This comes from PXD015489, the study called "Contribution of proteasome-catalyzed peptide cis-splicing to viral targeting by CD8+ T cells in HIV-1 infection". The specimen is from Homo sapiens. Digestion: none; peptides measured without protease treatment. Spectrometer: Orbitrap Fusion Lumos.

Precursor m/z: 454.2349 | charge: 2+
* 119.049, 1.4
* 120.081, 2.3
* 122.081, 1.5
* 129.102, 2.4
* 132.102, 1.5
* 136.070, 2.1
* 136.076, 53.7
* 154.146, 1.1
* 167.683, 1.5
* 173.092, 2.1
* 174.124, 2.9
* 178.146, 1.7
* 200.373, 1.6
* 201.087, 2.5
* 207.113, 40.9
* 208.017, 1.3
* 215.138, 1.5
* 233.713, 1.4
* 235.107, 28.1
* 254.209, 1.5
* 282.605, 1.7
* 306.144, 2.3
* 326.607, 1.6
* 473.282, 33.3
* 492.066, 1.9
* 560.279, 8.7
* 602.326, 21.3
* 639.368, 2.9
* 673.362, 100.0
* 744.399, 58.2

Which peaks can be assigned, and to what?
| m/z | ion |
|---|---|
| 132.102 | y1 |
| 473.282 | y4 |
| 602.326 | y5 |
| 673.362 | y6 |
| 744.399 | y7 |
| 235.107 | b2 |
| 306.144 | b3 |
| 207.113 | a2 |
| 173.092 | internal AE-CO |
| 201.087 | internal AE |
| 136.076 | Y immonium |

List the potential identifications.
YAAEGQRL, confident

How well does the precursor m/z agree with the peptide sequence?
The calculated value is m/z 454.2352, and the resulting error is -0.8 ppm.